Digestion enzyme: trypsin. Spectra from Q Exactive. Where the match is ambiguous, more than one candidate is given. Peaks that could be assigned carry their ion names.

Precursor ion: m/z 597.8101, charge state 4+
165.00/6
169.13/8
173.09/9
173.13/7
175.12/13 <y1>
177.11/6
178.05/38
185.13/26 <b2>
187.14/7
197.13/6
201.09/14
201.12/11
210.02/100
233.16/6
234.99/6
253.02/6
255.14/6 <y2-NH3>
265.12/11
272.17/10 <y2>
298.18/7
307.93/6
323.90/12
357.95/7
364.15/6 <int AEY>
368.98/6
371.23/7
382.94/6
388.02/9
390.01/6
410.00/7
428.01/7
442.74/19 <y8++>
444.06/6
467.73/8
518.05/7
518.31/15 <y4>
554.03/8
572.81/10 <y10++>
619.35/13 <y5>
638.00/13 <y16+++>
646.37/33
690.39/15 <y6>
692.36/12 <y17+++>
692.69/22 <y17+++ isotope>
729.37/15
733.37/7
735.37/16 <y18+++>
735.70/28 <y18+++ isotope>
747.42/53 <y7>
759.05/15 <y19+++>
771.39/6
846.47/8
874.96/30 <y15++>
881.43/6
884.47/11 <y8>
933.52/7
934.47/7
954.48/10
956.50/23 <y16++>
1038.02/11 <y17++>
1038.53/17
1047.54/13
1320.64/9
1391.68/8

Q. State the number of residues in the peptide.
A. 20 residues.

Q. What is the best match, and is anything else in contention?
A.
#1 LAEYYGLYRDLFHGATFVPR (confidence 99%)

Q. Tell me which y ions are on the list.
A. y1, y2, y4, y5, y6, y7, y8, y10, y15, y16, y17, y18 and y19.

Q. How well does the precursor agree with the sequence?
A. From the calculated m/z, 597.8088, an error of +2.1 ppm follows.

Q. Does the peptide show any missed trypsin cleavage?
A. 1 missed, following R9.